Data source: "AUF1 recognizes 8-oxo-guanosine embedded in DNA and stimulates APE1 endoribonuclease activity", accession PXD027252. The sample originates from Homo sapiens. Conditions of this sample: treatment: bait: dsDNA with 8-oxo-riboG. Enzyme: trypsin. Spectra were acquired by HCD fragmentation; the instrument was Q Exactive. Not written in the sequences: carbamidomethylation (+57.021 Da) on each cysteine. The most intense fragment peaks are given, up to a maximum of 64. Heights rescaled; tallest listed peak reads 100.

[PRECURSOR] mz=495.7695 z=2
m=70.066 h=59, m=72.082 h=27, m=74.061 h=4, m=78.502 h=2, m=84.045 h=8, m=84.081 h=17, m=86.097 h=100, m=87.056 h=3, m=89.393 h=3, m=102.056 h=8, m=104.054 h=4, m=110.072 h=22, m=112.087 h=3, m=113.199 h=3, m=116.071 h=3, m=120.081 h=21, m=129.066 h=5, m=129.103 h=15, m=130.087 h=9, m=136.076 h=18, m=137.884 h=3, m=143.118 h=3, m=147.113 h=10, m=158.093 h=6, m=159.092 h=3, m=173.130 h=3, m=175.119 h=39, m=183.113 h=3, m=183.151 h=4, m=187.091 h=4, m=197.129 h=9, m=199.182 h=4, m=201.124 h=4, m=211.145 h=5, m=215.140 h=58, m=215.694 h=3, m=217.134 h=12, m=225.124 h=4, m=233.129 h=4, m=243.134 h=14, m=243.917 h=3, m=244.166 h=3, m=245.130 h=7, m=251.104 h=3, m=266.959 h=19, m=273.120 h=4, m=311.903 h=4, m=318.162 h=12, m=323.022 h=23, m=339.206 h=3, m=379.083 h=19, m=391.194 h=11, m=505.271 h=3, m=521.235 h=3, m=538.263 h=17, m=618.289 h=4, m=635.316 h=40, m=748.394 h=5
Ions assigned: [(175.119, "y1"), (391.194, "y3"), (538.263, "y4"), (635.316, "y5"), (318.162, "y5++"), (748.394, "y6"), (243.134, "b2"), (158.093, "y1-NH3"), (273.120, "y2-NH3"), (521.235, "y4-NH3"), (618.289, "y5-NH3"), (225.124, "b2-H2O"), (102.056, "a1"), (215.140, "a2"), (183.151, "int. LP-CO"), (211.145, "int. LP"), (217.134, "int. PF-CO"), (245.130, "int. PF"), (70.066, "immonium P"), (74.061, "immonium T"), (84.045, "immonium E-H2O"), (86.097, "immonium L/I"), (112.087, "immonium R-NH3"), (120.081, "immonium F")]
Assignment: EILPFTDR
How sure: high, 99%
Alternative assignments: none close
Modifications: none
Elemental formula: C45H71N11O14
Calculated monoisotopic mass: 989.5182 Da
Intensity explained: 63%
Bonds covered: 5 of 7
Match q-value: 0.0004
From protein: General transcription factor 3C polypeptide 4 (GTF3C4, Q9UKN8)
Position in protein: 752-759
Organism: Homo sapiens
Order not shown by the fragments: E1-I2, T6-D7